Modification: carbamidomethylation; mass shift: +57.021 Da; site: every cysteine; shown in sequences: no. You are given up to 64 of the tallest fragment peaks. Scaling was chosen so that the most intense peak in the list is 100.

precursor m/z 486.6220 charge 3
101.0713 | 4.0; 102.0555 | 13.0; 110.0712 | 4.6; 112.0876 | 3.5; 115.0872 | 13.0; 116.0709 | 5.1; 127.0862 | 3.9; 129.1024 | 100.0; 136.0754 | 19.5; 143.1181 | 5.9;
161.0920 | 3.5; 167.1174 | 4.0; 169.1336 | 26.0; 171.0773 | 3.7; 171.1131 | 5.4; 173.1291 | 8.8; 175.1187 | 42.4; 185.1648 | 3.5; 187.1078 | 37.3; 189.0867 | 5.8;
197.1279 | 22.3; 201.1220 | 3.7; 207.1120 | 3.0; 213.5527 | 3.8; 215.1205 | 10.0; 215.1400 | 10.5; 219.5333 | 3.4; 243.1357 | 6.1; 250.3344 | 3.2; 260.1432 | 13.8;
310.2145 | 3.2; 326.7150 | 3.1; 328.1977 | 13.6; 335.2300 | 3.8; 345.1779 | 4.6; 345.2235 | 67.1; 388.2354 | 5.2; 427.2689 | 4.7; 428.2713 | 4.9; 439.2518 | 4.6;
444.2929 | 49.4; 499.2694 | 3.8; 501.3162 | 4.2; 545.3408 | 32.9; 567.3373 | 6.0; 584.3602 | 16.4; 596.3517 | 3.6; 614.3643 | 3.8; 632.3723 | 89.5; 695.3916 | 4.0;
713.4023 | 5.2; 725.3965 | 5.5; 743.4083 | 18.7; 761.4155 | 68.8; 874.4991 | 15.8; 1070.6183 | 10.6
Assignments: 102.0555 = imm E | 112.0876 = imm R-NH3 | 143.1181 = int. GI-CO | 161.0920 = int. ST-CO | 169.1336 = int. PV-CO | 171.0773 = int. ST-H2O | 171.1131 = int. GI | 173.1291 = int. TV-CO | 175.1187 = y1 | 189.0867 = int. ST | 197.1279 = int. PV | 201.1220 = int. TV | 215.1400 = int. IE-CO | 243.1357 = int. IE | 260.1432 = b2 | 310.2145 = int. PVI | 328.1977 = y3-NH3 | 345.1779 = int. STVG | 345.2235 = y3 | 388.2354 = b3 | 427.2689 = y4-NH3 | 439.2518 = int. PVIE | 444.2929 = y4 | 499.2694 = b9-NH3++ | 545.3408 = y5 | 567.3373 = b5-NH3 | 584.3602 = b5 | 614.3643 = y6-H2O | 632.3723 = y6 | 743.4083 = y7-H2O | 761.4155 = y7 | 874.4991 = y8 | 1070.6183 = y10
Top candidate: KMKPVIESTVGIR
Posterior probability: 0.99
Chemical formula: C64H116N18O18S
Calculated monoisotopic mass: 1456.8436 Da
Intensity explained: 70%
Backbone bonds with an ion: 9 of 12
Observed mass: 1456.844 Da
Stretches of unproven order: K1-M2, P4-V5, G11-I12

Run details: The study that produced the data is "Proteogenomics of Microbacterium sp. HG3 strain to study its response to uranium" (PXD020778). Biological source: Microbacterium sp. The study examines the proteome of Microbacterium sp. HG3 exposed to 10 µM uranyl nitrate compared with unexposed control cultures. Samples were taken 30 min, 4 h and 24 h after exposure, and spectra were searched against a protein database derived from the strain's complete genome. Proteolytic enzyme: trypsin. MS instrument: Q Exactive HF.